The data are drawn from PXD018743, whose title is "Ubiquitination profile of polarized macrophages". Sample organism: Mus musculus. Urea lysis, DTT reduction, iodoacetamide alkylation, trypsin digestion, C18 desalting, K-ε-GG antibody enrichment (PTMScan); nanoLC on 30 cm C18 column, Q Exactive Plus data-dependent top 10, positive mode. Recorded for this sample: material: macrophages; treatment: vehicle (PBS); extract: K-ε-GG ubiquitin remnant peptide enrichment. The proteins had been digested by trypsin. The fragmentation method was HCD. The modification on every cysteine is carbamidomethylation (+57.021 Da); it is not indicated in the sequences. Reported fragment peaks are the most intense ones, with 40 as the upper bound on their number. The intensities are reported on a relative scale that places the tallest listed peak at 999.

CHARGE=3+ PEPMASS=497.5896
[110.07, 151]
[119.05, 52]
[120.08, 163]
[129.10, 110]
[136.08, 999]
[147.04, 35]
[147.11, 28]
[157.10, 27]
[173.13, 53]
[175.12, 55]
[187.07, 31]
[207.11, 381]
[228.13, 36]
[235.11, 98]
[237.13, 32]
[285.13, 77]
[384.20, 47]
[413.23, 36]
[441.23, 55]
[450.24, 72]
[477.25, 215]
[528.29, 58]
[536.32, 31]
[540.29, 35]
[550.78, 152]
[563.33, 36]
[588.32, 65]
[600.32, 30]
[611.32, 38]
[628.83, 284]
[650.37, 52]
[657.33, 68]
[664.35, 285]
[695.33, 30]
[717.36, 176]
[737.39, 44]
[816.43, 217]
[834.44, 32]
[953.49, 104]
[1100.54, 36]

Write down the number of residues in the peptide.
The peptide is 12 residues long.

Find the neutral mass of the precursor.
The neutral mass is 1489.747 Da, from (m/z − 1.00728) × 3.

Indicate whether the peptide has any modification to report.
Yes, it bears a diglycine remnant of ubiquitin on K9.

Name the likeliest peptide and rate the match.
YAGVFHVEK(gg)NGR (almost certain)

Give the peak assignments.
y1 = 175.12 | y4 = 588.32 | y5 = 717.36 | y6 = 816.43 | y7 = 953.49 | y7^2 = 477.25 | y8^2 = 550.78 | y9^2 = 600.32 | y10^2 = 628.83 | y11^2 = 664.35 | b2 = 235.11 | a2 = 207.11 | internal GV-CO = 129.10 | internal GV = 157.10 | internal AGV = 228.13 | internal HV = 237.13 | internal FH = 285.13 | internal VFH = 384.20 | internal GVFH = 441.23 | imm H = 110.07 | imm F = 120.08 | imm Y = 136.08

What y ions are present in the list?
y1, y4, y5, y6, y7, y8, y9, y10 and y11.

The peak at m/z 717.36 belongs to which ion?
For m/z 717.36, the assignment is y5: the last 5 residues (EKNGR), charge 1+.

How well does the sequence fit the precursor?
Referenced to the computed m/z of 497.5881, the error is +2.9 ppm.

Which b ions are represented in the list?
b2.